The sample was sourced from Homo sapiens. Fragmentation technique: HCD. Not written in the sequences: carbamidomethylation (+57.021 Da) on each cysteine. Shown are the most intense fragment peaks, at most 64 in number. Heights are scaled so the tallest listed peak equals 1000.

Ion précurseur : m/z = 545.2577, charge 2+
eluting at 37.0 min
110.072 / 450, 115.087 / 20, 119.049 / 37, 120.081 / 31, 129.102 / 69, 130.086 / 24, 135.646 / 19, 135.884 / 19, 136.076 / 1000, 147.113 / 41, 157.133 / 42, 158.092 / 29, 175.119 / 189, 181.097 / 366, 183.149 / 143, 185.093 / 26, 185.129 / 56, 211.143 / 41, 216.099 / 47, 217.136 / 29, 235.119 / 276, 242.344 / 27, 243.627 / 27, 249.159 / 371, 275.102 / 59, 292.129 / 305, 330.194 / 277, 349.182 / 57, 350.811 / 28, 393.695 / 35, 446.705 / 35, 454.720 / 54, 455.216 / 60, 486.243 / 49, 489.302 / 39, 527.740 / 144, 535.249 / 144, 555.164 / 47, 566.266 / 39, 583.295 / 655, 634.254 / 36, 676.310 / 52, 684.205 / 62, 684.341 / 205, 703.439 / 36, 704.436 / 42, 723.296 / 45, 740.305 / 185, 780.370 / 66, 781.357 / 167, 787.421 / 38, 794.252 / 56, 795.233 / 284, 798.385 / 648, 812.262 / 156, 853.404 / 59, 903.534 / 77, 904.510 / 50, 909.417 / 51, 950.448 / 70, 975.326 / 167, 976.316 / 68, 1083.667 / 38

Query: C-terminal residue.
The residue is arginine (R).

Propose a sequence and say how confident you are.
YQNTPHSSR
Confidence: 0.99
Competing matches: none in contention

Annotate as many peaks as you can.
{"H immonium": 110.072, "Y immonium": 136.076, "y1-NH3": 158.092, "y1": 175.119, "internal-NT": 216.099, "internal-PH": 235.119, "y4^2+": 243.627, "b2-NH3": 275.102, "b2": 292.129, "y3": 349.182, "y8-H2O^2+": 454.720, "y8-NH3^2+": 455.216, "y4": 486.243, "y5-NH3": 566.266, "y5": 583.295, "y6": 684.341, "y7-H2O": 780.370, "y7-NH3": 781.357, "y7": 798.385, "y8-NH3": 909.417}

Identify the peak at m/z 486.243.
The annotation at m/z 486.243 is y4, which stands for the last 4 residues (HSSR), charge 1+.

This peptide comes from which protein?
Stabilizer of axonemal microtubules 4 (SAXO4, Q7Z5V6), residues 412 to 420.

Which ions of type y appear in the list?
y1, y3, y4, y5, y6 and y7.

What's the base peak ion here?
At m/z 136.076 the ion is Y immonium, which denotes the immonium ion of tyrosine.